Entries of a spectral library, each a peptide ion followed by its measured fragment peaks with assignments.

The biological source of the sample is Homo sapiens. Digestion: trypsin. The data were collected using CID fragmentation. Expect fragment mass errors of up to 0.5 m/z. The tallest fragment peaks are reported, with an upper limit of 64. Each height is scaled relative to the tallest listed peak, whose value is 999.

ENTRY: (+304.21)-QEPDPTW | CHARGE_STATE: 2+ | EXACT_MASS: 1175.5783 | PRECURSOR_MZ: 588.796
* 973.50 [51] [b6 13C]
* 972.55 [254] [b6]
* 954.53 [17]
* 915.50 [63]
* 914.59 [12]
* 871.47 [20] [b5]
* 806.50 [10]
* 775.40 [41] [b4 13C]
* 774.45 [300] [b4]
* 744.37 [36] [y6]
* 616.27 [19] [y5 13C]
* 615.33 [146] [y5]
* 579.96 [999] [precursor-H2O^2]
* 578.01 [20]
* 574.31 [18]
* 573.83 [44]
* 572.82 [15]
* 572.36 [28]
* 571.35 [75]
* 570.83 [85]
* 567.94 [13]
* 567.37 [26]
* 563.34 [19] [b2 13C]
* 562.36 [172] [b2]
* 556.93 [27]
* 545.24 [13]
* 523.33 [12]
* 487.32 [14]
* 486.78 [72]
* 478.11 [11]
* 472.77 [11]
* 451.30 [11]
* 433.35 [42] [b1]
* 404.30 [23]
* 403.83 [16]
* 403.26 [206] [y3]
* 385.20 [17]
* 306.22 [15] [y2]
* 263.17 [42]
* 205.16 [74] [y1]
* 199.17 [12]
* 188.14 [39] [y1-NH3]
Posterior probability: 0.99

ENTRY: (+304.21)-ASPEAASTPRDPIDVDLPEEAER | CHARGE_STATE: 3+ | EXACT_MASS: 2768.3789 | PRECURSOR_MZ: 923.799
* 1772.89 [41]
* 1558.78 [46]
* 1552.71 [45]
* 1384.75 [86]
* 1383.70 [302] [y12 13C]
* 1382.73 [345] [y12]
* 1309.17 [91]
* 1308.66 [233]
* 1308.15 [322]
* 1307.62 [195]
* 1307.12 [159]
* 1306.62 [136]
* 1306.13 [121]
* 1305.62 [144]
* 1305.12 [75]
* 1299.78 [62]
* 1299.18 [65]
* 1298.68 [98]
* 1298.15 [63] [b22^2]
* 1234.25 [40]
* 1233.64 [70] [b21^2]
* 1198.60 [91] [b20^2]
* 1198.09 [99]
* 1154.57 [82]
* 1154.07 [48] [y21^2]
* 1134.11 [67]
* 1059.53 [70]
* 1058.57 [308] [y9 13C]
* 1057.59 [535] [y9]
* 1042.08 [59]
* 1041.55 [106]
* 1041.04 [68] [y19^2]
* 1021.62 [68]
* 1021.07 [86]
* 1020.56 [92] [b17^2]
* 1019.62 [50] [b8]
* 965.02 [283]
* 964.49 [641]
* 964.01 [500] [b16^2]
* 958.48 [52] [y8]
* 909.94 [54]
* 909.50 [63]
* 909.12 [42]
* 908.32 [48]
* 906.49 [147] [b15^2]
* 876.49 [50]
* 858.03 [229]
* 857.47 [539]
* 856.98 [527] [b14^2]
* 845.51 [82]
* 844.45 [452] [y7 13C]
* 843.49 [999] [y7]
* 831.54 [47] [b6]
* 760.49 [44] [b5]
* 730.39 [87] [y6]
* 695.50 [78]
* 694.95 [300]
* 694.42 [439] [b11^2]
* 689.43 [111] [b4]
* 636.89 [49] [b10^2]
* 504.31 [76] [y4]
* 463.36 [83] [b2]
* 376.31 [85] [b1]
* 375.24 [44] [y3]
Posterior probability: 0.99

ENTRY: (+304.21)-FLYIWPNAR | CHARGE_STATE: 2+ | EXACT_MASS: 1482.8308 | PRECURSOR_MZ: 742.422
* 1330.70 [322]
* 1329.72 [945]
* 1328.75 [999]
* 1327.74 [708]
* 1326.75 [451]
* 1325.73 [240]
* 1324.75 [402]
* 1323.75 [571]
* 1322.67 [207]
* 1310.69 [59] [b8 13C]
* 1309.70 [95] [b8]
* 1254.69 [218]
* 1179.53 [106]
* 1067.65 [143]
* 1033.54 [236] [y8 13C]
* 1032.58 [616] [y8]
* 1028.57 [155] [b5 13C]
* 1027.61 [636] [b5]
* 999.52 [109]
* 920.44 [182] [y7 13C]
* 919.56 [611] [y7]
* 842.50 [120] [b4 13C]
* 841.55 [747] [b4]
* 756.42 [309] [y6]
* 733.85 [126]
* 733.37 [185] [precursor-H2O^2]
* 730.70 [72]
* 729.47 [87] [b3 13C]
* 728.46 [559] [b3]
* 727.25 [83]
* 726.12 [67]
* 725.31 [225]
* 724.43 [900]
* 723.99 [63]
* 721.49 [80]
* 714.86 [69]
* 714.26 [81]
* 710.36 [229] [b3-H2O]
* 709.38 [77]
* 706.37 [101]
* 703.44 [79]
* 700.34 [82] [a3]
* 655.37 [68]
* 644.33 [127] [y5 13C]
* 643.31 [554] [y5]
* 642.29 [62]
* 627.39 [70]
* 626.29 [95] [y5-NH3]
* 609.41 [62]
* 583.36 [247]
* 565.43 [428] [b2]
* 564.28 [81]
* 537.40 [119] [a2]
* 504.05 [220]
* 503.07 [128]
* 457.22 [277] [y4]
* 452.27 [515] [b1]
* 451.36 [154]
* 440.26 [228] [y4-NH3]
* 430.00 [109]
* 424.31 [211] [a1]
* 418.27 [86]
* 282.02 [82]
* 281.05 [139]
Posterior probability: 0.99

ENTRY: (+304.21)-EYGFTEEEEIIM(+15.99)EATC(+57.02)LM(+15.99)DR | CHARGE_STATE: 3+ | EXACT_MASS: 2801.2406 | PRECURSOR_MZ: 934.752
* 1644.83 [467] [b11]
* 1532.69 [243] [b10 13C]
* 1531.68 [376] [b10]
* 1419.57 [118]
* 1271.54 [150] [y10]
* 1257.13 [155] [b18^2]
* 1159.42 [161] [y9 13C]
* 1158.41 [340] [y9]
* 1134.99 [126]
* 1134.43 [151]
* 1046.95 [517] [b15^2]
* 1037.95 [154] [b15-H2O^2]
* 1031.50 [301] [b6]
* 1024.88 [127]
* 1011.39 [275] [y8]
* 996.88 [259]
* 996.40 [628] [b14^2]
* 985.40 [188]
* 961.43 [253] [b13^2]
* 960.84 [218]
* 923.59 [209]
* 922.75 [138]
* 918.96 [126]
* 917.47 [299]
* 916.68 [885]
* 914.03 [175]
* 913.46 [222]
* 908.16 [179]
* 905.47 [162]
* 902.95 [172]
* 902.37 [190]
* 901.39 [206]
* 898.32 [139]
* 896.87 [164]
* 896.32 [263] [b12^2]
* 894.92 [142]
* 891.35 [118]
* 883.33 [119] [y7 13C]
* 882.39 [217] [y7]
* 874.41 [155] [a5]
* 869.36 [120]
* 864.30 [160] [y7-H2O]
* 833.48 [127]
* 823.69 [142]
* 822.86 [272] [b11^2]
* 820.41 [118]
* 818.34 [135]
* 813.24 [176]
* 812.15 [163] [y6 13C]
* 811.33 [999] [y6]
* 801.76 [147]
* 801.35 [193] [b4]
* 800.88 [128]
* 766.85 [170]
* 766.41 [497] [b10^2]
* 711.30 [196] [y5 13C]
* 710.22 [862] [y5]
* 651.46 [159]
* 571.37 [119]
* 550.22 [547] [y4]
* 486.22 [124]
* 463.33 [122]
* 451.24 [143]
* 437.15 [205] [y3]
Posterior probability: 0.99